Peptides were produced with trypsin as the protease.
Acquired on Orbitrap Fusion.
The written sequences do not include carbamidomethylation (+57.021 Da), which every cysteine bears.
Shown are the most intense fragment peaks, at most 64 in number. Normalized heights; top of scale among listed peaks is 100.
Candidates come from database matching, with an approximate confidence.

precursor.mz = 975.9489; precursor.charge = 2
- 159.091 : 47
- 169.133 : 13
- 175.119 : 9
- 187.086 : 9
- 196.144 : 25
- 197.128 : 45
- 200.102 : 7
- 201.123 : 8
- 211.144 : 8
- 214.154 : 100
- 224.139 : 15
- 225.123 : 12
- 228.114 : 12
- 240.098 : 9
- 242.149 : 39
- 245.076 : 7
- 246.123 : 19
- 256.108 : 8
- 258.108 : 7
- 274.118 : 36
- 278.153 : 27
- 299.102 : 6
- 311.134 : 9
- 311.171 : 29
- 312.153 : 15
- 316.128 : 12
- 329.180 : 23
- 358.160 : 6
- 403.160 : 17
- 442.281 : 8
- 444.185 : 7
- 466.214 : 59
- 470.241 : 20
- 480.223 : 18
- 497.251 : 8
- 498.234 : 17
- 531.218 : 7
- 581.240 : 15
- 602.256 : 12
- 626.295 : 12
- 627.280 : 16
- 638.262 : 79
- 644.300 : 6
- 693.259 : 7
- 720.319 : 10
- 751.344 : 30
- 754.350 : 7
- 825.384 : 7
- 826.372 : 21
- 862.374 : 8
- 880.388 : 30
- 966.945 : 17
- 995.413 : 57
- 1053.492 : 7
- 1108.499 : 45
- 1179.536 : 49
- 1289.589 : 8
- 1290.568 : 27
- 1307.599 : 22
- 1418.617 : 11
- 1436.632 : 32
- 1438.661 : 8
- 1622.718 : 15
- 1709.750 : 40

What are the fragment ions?
y2 +MK 278.153
y4 +GM 466.214
y5 +D 581.240
y6 +G 638.262
y7 +I 751.344
y8 +E 880.388
y9 +D 995.413
y10 +I 1108.499
y11 +A 1179.536
y12 +Q 1307.599
y13 +E 1436.632
y14 +W 1622.718
y15 +S 1709.750
b2 +QI 242.149
b3 +S 329.180
b5 +WE 644.300
y8-H2O 862.374
y12-H2O 1289.589
y12-NH3 1290.568
y13-H2O 1418.617
b2-H2O 224.139
b2-NH3 225.123
b3-H2O 311.171
b3-NH3 312.153
b4-H2O 497.251
b4-NH3 498.234
b5-H2O 626.295
b5-NH3 627.280
b6-H2O 754.350
b7-H2O 825.384
b7-NH3 826.372
b9-H2O 1053.492
a2 214.154
precursor-H2O^2+ 966.945
int. QA 200.102
int. IS 201.123
int. EQ-H2O 240.098
int. DE 245.076
int. SW-CO 246.123
int. SW-H2O 256.108
int. EQ 258.108
int. SW 274.118
int. WE 316.128
int. IDE 358.160
int. SWE 403.160
int. WEQ 444.185
int. SWEQ 531.218
immonium W 159.091

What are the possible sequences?
QISWEQAIDEIGDGMMK
Conf.: near certain, 99%

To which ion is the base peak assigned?
Ion a2 is the peak at m/z 214.154: the first 2 residues (QI), charge 1+, minus CO.

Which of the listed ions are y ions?
y2, y4, y5, y6, y7, y8, y9, y10, y11, y12, y13, y14 and y15.